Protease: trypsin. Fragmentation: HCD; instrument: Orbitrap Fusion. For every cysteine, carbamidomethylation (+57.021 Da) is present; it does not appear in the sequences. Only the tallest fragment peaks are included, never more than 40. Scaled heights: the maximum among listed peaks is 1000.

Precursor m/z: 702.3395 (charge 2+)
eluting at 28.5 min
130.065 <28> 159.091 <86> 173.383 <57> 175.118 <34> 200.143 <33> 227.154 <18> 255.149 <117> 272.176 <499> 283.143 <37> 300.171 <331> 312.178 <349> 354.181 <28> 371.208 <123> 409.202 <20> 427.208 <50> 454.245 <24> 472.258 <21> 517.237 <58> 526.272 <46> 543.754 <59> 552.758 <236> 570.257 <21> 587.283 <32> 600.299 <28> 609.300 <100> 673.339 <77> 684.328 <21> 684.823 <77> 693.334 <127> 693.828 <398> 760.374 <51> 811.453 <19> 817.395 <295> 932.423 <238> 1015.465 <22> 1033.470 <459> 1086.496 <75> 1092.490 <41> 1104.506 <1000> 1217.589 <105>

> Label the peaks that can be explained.
immonium W: 159.091
y1: 175.118
a2: 272.176
b2: 300.171
y2: 312.178
b3: 371.208
y7²⁺: 409.202
y3: 427.208
b4-H2O: 454.245
b4: 472.258
y9²⁺: 517.237
y4: 526.272
y10-H2O²⁺: 543.754
y10²⁺: 552.758
b5: 587.283
y11-H2O²⁺: 600.299
y11²⁺: 609.300
y5: 673.339
precursor-H2O²⁺: 693.334
precursor-NH3²⁺: 693.828
y6: 760.374
y7: 817.395
y8: 932.423
y9-H2O: 1015.465
y9: 1033.470
y10-H2O: 1086.496
b10: 1092.490
y10: 1104.506
y11: 1217.589

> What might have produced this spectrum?
WLATDGSFVDHR [secure]

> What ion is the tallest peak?
The peak at m/z 1104.506 belongs to y10, i.e. the last 10 residues (ATDGSFVDHR), charge 1+.

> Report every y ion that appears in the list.
y1, y2, y3, y4, y5, y6, y7, y8, y9, y10 and y11.

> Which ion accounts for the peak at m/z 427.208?
The ion y3 accounts for m/z 427.208: the last 3 residues (DHR), charge 1+.